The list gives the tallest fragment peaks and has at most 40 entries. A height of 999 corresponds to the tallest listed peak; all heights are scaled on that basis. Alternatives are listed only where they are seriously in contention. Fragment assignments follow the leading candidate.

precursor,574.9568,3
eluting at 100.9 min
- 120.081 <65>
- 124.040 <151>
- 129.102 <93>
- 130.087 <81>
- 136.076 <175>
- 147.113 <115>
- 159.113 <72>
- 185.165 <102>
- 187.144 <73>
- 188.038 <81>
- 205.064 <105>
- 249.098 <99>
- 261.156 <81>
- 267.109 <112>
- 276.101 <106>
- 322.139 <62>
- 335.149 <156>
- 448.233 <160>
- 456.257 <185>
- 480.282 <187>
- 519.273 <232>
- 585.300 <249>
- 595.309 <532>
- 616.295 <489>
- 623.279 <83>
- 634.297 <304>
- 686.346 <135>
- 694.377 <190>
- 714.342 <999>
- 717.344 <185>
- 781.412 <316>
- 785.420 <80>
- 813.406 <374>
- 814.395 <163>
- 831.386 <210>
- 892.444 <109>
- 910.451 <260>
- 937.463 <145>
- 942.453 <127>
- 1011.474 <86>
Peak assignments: y1+ (147.113) | y4+ (480.282) | y5+ (595.309) | y6+ (694.377) | y7+ (781.412) | y8+ (910.451) | b4+ (456.257) | b5+ (585.300) | b6+ (714.342) | b7+ (813.406) | b8+ (942.453) | y1-H2O+ (129.102) | y1-NH3+ (130.087) | y8-H2O+ (892.444) | b9-H2O+ (1011.474) | a6+ (686.346) | a7+ (785.420) | Imm-F (120.081)
Proposed peptide: RLADEEVESVN[Deamidated]SFVK
Confidence in the match: secure, 99%
Close rivals: none in contention
Modifications: deamidation on N11
Chemical formula: C74H119N19O28
Precursor mass error: +0.8 ppm
Matched intensity: 56%
Backbone bonds with an ion: 9 of 14
Order taken from the database: R1-D4, S12-V14

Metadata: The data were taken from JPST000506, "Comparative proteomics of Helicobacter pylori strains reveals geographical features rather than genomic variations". Experimental condition: organism: Helicobacter pylori. Proteolysis was carried out with trypsin.